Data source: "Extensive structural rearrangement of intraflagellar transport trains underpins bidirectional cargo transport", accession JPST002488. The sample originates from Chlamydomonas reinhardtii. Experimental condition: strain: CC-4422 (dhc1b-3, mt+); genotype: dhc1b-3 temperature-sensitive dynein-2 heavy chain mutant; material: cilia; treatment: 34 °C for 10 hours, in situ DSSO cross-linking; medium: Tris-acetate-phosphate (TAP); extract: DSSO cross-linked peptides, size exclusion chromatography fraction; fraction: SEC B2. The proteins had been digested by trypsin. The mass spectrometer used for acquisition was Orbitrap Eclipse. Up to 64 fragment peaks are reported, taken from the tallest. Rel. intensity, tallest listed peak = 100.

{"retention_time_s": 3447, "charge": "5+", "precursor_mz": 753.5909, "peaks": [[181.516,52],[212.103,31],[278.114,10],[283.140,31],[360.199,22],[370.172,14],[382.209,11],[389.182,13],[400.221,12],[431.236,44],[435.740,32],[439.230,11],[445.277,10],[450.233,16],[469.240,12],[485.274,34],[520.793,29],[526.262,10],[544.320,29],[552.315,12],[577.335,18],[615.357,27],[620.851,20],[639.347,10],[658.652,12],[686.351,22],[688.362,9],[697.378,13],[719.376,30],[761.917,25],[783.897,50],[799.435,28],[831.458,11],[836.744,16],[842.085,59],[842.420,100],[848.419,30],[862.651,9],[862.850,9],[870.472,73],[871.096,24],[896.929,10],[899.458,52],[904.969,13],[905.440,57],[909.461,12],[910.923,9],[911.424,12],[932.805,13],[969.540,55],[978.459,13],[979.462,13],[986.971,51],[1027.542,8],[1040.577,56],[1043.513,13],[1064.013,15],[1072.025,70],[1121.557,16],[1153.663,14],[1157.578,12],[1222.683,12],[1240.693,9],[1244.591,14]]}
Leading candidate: APGYPSLLAVALSPNAVGIYNEEGRPLDPNNEANIK [0.98]
Modifications: none | Formula: C167H263N45O54 | Explained intensity: 64% | Bonds covered: 19 of 35 | Protein: Uncharacterized protein (CHLRE_08g362650v5, A0A2K3DGM1) | Observed mass: 3762.918 Da | Residues the ladder does not order: A1-Y4, P5-L7, P14-A16, G24-D28, P29-N30, N31-E32, A33-K36
Peak labels: 212.103 is PN internal, 278.114 is YN internal, 283.140 is PNA internal, 370.172 is SPNA internal, 382.209 is PNAV internal, 389.182 is b4+, 439.230 is PNAVG internal, 445.277 is y4+, 450.233 is y8++, 552.315 is PNAVGI internal, 686.351 is b7+, 688.362 is y6+, 719.376 is y13++, 783.897 is y14++, 799.435 is b8+, 842.085 is y23+++, 842.420 is y23+++ iso1, 848.419 is y15++, 870.472 is b9+, 871.096 is y24+++, 896.929 is y16-NH3++, 899.458 is y8+, 905.440 is y16++, 969.540 is b10+, 978.459 is y17-NH3++, 986.971 is y17++, 1040.577 is b11+, 1043.513 is y18++, 1072.025 is y19++, 1121.557 is y20++, 1153.663 is b12+, 1222.683 is b13-H2O+, 1240.693 is b13+